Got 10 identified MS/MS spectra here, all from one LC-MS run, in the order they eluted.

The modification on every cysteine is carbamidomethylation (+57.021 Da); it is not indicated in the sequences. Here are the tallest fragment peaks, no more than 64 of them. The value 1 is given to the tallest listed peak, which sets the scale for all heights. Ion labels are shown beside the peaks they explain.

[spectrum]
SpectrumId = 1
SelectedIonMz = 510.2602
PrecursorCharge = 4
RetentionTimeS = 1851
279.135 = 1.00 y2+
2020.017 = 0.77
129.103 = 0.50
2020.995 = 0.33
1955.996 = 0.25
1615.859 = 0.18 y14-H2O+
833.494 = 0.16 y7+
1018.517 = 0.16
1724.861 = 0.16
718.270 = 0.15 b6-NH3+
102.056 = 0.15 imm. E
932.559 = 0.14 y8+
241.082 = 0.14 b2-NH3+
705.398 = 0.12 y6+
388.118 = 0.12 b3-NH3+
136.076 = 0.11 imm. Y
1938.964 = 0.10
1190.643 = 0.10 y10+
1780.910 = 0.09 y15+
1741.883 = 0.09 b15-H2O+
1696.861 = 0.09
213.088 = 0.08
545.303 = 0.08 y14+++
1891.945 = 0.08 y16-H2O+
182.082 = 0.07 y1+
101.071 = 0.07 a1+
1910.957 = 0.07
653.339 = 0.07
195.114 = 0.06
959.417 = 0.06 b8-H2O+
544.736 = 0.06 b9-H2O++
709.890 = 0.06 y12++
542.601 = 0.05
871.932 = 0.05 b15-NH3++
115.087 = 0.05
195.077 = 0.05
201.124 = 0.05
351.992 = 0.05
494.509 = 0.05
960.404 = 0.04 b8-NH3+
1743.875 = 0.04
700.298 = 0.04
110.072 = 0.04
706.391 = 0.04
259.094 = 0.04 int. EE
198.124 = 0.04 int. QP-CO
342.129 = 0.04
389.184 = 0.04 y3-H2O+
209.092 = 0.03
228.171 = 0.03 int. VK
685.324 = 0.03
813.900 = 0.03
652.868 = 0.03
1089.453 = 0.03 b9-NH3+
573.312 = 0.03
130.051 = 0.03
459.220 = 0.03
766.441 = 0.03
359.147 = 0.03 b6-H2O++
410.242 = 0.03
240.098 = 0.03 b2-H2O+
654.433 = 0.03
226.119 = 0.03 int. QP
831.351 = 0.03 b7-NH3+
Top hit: QEM[Oxidation]SKDLEEVKAKVQPY
Estimated confidence: 99%
Modifications: oxidation on M3 | Theoretical neutral mass: 2037.0089 Da

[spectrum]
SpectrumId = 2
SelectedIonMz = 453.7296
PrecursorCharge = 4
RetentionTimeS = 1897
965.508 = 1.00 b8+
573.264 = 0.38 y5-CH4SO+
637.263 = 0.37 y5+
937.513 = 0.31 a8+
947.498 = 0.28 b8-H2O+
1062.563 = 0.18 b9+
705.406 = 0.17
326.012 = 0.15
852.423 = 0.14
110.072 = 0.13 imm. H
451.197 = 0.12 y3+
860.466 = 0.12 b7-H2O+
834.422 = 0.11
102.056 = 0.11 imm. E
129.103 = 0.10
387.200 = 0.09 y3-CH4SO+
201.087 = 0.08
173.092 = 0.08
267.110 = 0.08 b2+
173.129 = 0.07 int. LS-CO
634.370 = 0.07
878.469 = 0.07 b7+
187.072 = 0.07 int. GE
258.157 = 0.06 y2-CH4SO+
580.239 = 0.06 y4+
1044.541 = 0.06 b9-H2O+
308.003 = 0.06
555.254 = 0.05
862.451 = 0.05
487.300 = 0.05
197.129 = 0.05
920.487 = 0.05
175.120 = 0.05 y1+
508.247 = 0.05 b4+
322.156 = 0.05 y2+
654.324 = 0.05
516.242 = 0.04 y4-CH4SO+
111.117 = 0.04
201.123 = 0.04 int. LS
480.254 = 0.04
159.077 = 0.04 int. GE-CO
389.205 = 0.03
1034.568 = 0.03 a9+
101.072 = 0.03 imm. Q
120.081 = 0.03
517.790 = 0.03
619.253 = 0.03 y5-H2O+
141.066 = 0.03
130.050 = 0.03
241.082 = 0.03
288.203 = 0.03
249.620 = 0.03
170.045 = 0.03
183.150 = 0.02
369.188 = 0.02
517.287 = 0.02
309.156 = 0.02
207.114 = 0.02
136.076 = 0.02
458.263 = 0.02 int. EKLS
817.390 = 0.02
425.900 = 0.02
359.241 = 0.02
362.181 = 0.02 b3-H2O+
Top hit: HELQEKLSPLGEEM[Oxidation]R
Estimated confidence: 99%
Modifications: oxidation on M14 | Theoretical neutral mass: 1810.8883 Da

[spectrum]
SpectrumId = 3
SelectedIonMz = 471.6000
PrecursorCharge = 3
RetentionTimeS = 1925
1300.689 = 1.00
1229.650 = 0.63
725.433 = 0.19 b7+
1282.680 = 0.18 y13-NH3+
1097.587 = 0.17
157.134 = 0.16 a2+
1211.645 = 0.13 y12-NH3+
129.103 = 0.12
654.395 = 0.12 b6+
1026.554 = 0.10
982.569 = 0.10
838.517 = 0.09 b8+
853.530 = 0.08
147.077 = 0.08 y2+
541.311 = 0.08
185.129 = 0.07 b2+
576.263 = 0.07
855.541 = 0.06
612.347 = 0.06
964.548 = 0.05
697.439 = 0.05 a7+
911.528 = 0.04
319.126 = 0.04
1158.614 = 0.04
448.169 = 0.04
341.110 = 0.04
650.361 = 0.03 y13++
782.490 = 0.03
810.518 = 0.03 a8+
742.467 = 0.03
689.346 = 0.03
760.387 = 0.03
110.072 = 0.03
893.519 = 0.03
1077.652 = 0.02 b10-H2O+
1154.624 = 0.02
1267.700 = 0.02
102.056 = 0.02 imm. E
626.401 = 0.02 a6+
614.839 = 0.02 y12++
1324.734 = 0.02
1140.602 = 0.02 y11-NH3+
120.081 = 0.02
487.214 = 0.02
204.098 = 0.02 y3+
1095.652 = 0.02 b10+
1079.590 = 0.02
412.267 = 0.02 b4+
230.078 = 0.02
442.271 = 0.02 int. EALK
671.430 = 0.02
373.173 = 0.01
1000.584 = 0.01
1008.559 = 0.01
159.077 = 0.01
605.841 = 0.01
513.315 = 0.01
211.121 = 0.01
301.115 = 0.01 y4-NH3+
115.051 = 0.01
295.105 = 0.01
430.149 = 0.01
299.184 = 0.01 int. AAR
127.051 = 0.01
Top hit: LAARLEALKENGGA
Estimated confidence: 99%
Modifications: none | Theoretical neutral mass: 1411.7783 Da

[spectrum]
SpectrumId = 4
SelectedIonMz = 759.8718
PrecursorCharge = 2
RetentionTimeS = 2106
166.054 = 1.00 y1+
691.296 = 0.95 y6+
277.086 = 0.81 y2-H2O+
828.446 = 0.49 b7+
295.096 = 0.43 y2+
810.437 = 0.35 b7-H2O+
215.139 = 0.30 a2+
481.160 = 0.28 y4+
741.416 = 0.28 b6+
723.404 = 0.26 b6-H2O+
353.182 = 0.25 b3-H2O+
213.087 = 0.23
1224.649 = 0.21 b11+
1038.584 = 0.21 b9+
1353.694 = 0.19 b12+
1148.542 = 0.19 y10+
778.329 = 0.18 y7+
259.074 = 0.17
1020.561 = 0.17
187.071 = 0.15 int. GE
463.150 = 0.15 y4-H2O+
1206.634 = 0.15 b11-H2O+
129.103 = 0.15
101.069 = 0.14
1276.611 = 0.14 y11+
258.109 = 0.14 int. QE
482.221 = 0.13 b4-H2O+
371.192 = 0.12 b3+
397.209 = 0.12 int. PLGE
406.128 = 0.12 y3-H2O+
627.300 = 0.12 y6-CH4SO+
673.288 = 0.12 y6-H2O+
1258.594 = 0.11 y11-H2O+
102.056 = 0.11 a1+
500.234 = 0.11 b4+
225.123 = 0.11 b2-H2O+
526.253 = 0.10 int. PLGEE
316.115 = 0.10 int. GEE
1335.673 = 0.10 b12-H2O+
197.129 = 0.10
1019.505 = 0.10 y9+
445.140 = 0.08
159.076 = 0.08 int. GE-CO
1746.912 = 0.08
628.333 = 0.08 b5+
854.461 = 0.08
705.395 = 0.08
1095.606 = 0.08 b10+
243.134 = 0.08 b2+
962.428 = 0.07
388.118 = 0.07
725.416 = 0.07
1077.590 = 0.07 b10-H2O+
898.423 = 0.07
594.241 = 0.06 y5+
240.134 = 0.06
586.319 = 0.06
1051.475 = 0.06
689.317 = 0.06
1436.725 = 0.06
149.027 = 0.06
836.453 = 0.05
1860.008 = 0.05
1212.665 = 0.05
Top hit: ELQEKLSPLGEEM[Oxidation]
Estimated confidence: 99%
Modifications: oxidation on M13 | Theoretical neutral mass: 1517.7283 Da

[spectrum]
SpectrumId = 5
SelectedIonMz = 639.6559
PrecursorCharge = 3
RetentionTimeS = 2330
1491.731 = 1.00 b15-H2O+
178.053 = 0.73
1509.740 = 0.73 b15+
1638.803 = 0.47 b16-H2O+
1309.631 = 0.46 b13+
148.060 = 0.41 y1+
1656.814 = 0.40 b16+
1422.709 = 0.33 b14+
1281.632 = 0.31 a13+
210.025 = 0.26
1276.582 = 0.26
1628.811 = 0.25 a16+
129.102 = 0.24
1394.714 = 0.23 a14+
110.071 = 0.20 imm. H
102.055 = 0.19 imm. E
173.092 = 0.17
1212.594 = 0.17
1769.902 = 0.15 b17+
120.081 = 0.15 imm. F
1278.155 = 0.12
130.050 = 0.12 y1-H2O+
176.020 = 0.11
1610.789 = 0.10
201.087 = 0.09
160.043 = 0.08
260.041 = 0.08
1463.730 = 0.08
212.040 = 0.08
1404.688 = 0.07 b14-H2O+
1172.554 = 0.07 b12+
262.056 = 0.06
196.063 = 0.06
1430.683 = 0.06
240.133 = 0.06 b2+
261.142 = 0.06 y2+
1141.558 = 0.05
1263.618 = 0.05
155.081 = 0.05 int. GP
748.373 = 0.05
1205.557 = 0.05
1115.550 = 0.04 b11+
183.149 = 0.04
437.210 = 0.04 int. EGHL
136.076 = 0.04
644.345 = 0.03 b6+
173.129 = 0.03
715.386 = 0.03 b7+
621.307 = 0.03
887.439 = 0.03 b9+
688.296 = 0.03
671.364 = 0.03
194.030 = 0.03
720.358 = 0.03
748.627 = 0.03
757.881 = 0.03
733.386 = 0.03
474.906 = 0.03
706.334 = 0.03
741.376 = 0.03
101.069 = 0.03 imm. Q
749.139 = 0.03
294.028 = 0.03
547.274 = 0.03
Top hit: [Gln->pyro-Glu]-QKLGPHAGDVEGHLSFLE
Estimated confidence: 99%
Modifications: cyclisation to pyroglutamate on the N-terminus | Theoretical neutral mass: 1915.9428 Da

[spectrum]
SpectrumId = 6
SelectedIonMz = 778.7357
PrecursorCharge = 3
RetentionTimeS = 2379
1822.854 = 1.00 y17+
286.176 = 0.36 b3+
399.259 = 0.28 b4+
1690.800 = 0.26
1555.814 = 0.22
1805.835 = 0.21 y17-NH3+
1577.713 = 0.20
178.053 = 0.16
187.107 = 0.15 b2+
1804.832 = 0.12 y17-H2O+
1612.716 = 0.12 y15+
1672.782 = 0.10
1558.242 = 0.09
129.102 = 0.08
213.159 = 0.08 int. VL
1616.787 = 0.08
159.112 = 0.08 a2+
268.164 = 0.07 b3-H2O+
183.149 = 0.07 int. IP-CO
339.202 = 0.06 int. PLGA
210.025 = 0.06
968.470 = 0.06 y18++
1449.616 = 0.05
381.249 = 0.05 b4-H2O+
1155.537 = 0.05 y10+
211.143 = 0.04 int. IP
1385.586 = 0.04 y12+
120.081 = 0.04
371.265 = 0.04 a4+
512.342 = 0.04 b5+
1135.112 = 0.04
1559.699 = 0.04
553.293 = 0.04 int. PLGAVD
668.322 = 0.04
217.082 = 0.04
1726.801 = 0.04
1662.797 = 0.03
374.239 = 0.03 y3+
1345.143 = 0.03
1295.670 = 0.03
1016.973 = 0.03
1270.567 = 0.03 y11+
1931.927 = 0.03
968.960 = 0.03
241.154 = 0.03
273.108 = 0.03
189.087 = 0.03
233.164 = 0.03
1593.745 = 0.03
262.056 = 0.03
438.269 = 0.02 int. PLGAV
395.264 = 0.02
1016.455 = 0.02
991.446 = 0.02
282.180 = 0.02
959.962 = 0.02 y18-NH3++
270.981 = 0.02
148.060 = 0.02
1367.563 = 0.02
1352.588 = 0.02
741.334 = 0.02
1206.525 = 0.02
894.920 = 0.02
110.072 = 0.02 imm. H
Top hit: SVVLIPLGAVDDGEHSQNEKIN
Estimated confidence: 90%
Modifications: none | Theoretical neutral mass: 2333.1863 Da

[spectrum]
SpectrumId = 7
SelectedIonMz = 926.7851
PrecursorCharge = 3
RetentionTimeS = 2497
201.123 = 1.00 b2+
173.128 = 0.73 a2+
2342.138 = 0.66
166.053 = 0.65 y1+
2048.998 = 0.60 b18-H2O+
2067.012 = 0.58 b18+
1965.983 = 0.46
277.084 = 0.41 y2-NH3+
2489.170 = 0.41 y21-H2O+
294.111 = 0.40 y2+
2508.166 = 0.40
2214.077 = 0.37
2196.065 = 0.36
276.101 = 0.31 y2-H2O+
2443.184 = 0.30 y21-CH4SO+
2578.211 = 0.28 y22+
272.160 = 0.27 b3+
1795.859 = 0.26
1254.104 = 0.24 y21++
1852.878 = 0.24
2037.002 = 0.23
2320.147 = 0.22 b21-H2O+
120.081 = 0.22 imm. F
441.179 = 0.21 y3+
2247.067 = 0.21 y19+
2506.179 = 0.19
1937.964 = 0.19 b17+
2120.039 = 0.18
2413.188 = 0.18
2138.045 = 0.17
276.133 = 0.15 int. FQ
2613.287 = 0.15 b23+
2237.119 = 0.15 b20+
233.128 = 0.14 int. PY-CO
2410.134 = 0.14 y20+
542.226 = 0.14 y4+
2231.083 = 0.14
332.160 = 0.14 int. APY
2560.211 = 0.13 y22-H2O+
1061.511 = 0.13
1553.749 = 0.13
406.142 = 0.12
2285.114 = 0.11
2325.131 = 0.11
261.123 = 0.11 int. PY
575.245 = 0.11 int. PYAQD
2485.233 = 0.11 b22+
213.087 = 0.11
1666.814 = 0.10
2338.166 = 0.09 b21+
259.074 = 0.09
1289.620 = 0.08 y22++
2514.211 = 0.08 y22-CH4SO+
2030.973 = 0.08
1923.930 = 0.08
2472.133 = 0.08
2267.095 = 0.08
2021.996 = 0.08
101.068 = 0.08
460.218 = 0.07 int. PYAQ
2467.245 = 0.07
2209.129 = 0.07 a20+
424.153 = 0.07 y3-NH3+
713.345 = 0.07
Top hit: SLAPYAQDTQEKLNHQLEGLTFQM[Oxidation]
Estimated confidence: 90%
Modifications: oxidation on M24 | Theoretical neutral mass: 2777.3330 Da

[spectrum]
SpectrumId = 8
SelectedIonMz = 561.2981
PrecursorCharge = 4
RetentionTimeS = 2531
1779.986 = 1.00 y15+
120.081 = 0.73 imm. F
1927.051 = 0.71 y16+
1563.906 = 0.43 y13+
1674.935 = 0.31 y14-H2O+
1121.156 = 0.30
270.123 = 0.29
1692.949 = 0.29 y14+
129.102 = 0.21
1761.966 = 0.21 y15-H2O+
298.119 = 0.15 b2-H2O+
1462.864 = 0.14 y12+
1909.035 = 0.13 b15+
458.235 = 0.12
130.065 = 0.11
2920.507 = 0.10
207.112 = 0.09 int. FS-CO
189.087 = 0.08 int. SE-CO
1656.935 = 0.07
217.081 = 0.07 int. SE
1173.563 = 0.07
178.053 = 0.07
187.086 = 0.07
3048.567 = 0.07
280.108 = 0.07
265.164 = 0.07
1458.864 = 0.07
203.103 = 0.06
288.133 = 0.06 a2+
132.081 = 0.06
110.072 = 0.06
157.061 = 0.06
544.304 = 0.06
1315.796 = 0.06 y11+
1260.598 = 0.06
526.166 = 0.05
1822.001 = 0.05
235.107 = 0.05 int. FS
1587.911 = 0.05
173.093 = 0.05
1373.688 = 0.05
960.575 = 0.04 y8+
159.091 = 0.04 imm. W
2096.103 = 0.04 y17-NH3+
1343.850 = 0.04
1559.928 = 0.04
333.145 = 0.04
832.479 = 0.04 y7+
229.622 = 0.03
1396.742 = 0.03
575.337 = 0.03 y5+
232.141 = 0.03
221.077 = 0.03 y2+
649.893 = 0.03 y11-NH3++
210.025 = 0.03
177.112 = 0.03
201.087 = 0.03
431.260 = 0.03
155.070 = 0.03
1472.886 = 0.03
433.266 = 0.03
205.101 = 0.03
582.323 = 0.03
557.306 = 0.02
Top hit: EWFSETFQKVKEKLKIDS
Estimated confidence: 99%
Modifications: none | Theoretical neutral mass: 2241.1681 Da

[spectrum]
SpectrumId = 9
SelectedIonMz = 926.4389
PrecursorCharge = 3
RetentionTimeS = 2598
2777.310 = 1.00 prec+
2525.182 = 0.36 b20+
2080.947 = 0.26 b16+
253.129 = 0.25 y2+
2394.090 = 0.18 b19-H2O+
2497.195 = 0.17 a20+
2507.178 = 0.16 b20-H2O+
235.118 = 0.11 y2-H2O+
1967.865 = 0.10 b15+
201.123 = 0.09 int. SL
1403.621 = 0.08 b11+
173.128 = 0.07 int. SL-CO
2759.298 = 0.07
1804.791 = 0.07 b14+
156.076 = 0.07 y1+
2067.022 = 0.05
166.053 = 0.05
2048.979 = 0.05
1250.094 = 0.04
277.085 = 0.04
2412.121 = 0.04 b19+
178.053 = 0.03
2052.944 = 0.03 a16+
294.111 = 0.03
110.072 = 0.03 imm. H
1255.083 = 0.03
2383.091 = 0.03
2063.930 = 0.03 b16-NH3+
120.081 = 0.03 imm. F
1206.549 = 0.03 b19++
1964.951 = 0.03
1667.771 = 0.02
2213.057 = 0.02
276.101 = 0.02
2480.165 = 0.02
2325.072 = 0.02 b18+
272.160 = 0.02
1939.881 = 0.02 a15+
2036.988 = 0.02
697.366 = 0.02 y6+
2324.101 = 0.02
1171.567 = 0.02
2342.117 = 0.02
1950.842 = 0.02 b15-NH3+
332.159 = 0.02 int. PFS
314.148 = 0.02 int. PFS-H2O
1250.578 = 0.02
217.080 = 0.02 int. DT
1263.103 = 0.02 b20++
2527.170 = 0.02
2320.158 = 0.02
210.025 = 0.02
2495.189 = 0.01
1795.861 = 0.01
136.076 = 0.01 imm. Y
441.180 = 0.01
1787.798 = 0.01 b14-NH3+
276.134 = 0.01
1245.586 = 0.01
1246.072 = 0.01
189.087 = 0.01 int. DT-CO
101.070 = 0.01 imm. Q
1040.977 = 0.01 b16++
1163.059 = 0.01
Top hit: [Gln->pyro-Glu]-QDRFFTREPQDTYHYLPFSLPH
Estimated confidence: 90%
Modifications: cyclisation to pyroglutamate on the N-terminus | Theoretical neutral mass: 2776.3034 Da

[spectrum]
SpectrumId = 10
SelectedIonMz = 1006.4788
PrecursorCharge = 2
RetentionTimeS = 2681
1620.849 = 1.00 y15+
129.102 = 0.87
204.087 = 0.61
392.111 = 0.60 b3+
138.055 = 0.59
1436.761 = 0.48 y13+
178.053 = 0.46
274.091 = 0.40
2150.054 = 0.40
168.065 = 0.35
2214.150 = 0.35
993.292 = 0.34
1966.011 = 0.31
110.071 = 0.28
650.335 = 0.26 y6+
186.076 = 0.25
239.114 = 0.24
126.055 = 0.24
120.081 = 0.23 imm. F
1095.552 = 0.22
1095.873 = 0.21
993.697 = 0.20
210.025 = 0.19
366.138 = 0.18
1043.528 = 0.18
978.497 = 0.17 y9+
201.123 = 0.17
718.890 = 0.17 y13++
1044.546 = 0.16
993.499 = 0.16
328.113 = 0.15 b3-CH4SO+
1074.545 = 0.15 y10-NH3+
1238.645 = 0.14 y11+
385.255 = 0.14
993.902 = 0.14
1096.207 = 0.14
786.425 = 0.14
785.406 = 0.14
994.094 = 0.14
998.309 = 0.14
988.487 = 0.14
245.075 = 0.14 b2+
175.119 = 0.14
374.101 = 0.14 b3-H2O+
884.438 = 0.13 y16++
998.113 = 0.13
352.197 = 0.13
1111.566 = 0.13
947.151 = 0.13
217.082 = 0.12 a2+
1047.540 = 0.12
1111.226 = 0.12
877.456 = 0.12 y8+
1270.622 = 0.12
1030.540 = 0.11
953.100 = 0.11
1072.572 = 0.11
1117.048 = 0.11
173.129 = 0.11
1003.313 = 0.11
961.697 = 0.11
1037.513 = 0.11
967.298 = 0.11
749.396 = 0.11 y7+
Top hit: DEM[Oxidation]PSPTFLTQVKESLSS
Estimated confidence: 90%
Modifications: oxidation on M3 | Theoretical neutral mass: 2010.9456 Da

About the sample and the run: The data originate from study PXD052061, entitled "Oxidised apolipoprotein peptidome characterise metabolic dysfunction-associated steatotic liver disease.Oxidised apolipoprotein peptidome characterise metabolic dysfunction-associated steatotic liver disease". Source organism: Homo sapiens. Experimental condition: material: serum. The analysis was done without digesting the sample with a protease. The measurements were made on Q Exactive.